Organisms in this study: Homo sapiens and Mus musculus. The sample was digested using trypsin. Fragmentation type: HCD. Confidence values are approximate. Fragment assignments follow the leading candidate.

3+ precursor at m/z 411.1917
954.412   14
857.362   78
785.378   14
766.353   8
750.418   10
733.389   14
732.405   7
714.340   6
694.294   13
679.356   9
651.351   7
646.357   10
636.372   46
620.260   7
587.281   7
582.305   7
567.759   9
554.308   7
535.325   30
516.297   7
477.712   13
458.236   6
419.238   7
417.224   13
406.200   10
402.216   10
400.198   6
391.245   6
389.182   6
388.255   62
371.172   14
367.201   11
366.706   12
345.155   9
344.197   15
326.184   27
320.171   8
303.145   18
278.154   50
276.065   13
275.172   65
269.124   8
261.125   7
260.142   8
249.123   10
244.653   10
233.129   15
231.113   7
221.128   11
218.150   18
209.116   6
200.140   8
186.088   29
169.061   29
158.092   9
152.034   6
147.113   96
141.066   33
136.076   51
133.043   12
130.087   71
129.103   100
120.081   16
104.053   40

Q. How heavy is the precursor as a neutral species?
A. M = (m/z − 1.00728) × 3 = 1230.553 Da.

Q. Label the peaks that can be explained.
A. 147.11 [y1+] | 278.15 [y2+] | 567.76 [y8++] | 261.13 [b2+] | 417.22 [b3+] | 209.12 [b3++] | 516.30 [b4+] | 679.36 [b5+] | 954.41 [b7+] | 477.71 [b7++] | 129.10 [y1-H2O+] | 130.09 [y1-NH3+] | 260.14 [y2-H2O+] | 400.20 [b3-NH3+] | 233.13 [a2+] | 419.24 [YRV internal] | 582.31 [YRVY internal] | 104.05 [immonium M] | 133.04 [immonium C(cam)] | 136.08 [immonium Y]

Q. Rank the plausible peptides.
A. PYRVYC(cam)DMK
Probability: 0.99

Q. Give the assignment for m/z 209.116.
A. At m/z 209.116 the ion is b3++, which denotes the first 3 residues (PYR), charge 2+.